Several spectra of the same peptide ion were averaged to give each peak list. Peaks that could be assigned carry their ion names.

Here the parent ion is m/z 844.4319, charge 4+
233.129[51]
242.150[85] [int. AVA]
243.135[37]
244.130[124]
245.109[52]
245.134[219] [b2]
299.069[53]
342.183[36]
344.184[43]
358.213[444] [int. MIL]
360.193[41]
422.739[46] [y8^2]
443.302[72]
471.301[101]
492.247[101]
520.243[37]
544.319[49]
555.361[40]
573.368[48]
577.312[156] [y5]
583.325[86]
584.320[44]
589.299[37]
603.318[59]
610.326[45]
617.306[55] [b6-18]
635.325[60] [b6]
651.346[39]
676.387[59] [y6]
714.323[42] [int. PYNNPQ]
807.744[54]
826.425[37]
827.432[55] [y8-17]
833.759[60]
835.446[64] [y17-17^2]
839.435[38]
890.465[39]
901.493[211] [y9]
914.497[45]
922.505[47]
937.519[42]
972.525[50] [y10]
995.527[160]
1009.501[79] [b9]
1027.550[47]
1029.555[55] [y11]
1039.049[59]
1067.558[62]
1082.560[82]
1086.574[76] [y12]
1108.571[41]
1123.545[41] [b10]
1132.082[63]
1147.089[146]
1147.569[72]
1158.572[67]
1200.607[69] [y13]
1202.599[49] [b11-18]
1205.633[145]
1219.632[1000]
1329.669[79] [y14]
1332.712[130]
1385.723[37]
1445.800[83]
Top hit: LMTAFAPYNNPQVAVAMILENGGAGPAVGTLMR
Estimated probability: 0.90
Chemical formula: C149H240N40O43S3 | Theoretical neutral mass: 3373.6985 Da | Bonds covered: 13 of 32 | From protein: Peptidoglycan D,D-transpeptidase MrdA (mrdA, P0AD65) | Organism: Escherichia coli

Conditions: Species of origin: Escherichia coli. Precursor fragmentation: HCD.